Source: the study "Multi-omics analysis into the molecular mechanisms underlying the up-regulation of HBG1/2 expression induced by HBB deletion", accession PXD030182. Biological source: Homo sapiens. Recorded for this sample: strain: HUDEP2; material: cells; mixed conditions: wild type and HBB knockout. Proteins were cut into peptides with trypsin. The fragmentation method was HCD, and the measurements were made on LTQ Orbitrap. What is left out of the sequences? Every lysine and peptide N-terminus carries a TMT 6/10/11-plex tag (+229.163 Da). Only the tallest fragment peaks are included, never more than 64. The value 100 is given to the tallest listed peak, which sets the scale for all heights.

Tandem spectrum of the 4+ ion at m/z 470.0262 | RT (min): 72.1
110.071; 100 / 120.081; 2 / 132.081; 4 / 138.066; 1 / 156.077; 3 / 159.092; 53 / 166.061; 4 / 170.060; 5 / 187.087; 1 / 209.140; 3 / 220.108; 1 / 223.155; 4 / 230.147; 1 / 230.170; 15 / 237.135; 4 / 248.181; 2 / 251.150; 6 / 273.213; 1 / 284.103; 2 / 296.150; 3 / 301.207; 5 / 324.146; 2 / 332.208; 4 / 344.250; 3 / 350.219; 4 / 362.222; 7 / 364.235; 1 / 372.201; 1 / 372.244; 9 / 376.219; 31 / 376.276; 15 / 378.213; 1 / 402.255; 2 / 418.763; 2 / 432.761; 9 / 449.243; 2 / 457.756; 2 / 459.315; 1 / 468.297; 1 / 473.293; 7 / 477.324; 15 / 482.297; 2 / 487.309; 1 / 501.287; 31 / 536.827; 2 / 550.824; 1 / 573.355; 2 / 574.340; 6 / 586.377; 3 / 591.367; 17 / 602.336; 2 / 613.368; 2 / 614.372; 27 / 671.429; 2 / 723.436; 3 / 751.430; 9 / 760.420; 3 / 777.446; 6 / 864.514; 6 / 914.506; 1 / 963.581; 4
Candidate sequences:
1. AAELHLVHWNTK | almost certain, 99%
Molecular formula: C81[13C]8H139N21[15N]2O21; Calculated monoisotopic mass: 1876.0725 Da; Precursor mass error: +1.7 ppm; Explained intensity: 89%; Backbone bonds with an ion: 11 of 11; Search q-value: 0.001; Peptide ends: one end was not made by the enzyme
Peak labels: 110.071 is immonium H, 159.092 is immonium W, 209.140 is int(VH-CO), 223.155 is int(LH-CO), 230.170 is whole tag, 237.135 is int(VH), 251.150 is int(LH), 273.213 is a1, 296.150 is int(HW-CO), 301.207 is b1, 324.146 is int(HW), 344.250 is a2, 350.219 is int(HLV), 364.235 is int(LHL), 372.244 is b2, 376.219 is b5²⁺, 376.276 is y1, 432.761 is b6²⁺, 449.243 is y5-NH3²⁺, 457.756 is y5²⁺, 459.315 is y2-H2O, 473.293 is a3, 477.324 is y2, 482.297 is b7²⁺, 501.287 is b3, 550.824 is b8²⁺, 573.355 is y3-H2O, 574.340 is y3-NH3, 586.377 is a4, 591.367 is y3, 614.372 is b4, 723.436 is a5, 751.430 is b5, 760.420 is y4-NH3, 777.446 is y4, 864.514 is b6, 914.506 is y5, 963.581 is b7